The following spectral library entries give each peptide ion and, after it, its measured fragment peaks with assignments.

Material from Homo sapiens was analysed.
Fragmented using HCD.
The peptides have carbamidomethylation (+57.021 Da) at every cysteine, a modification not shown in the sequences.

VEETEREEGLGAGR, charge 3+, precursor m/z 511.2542
	111.045 (3.7)
	129.056 (5.6)
	147.066 (2.3)
	158.094 (1.5) = y1-NH3+
	175.120 (2.0) = y1+
	183.114 (2.2)
	201.125 (28.1) = a2+
	215.115 (1.6) = y2-NH3+
	229.120 (17.9) = b2+
	232.142 (1.5) = y2+
	259.095 (1.4) = internal EE
	275.010 (1.8)
	311.261 (2.0)
	313.027 (4.5)
	317.021 (1.6)
	358.162 (1.4) = b3+
	360.202 (12.1) = y4+
	450.942 (1.3)
	472.753 (6.6) = y9++
	482.820 (1.3)
	530.308 (8.6) = y6+
	537.274 (5.1) = y10++
	587.799 (28.8) = y11++
	630.311 (1.3)
	630.810 (1.3)
	643.314 (19.0) = y12-H2O++
	645.294 (1.9)
	652.320 (100.0) = y12++
	659.349 (2.6) = y7+
	698.828 (2.9)
	707.837 (13.7) = y13-H2O++
	716.842 (67.3) = y13++
	774.331 (3.0)
	788.393 (3.5) = y8+
	1059.463 (2.6) = b9+
Certainty: 0.99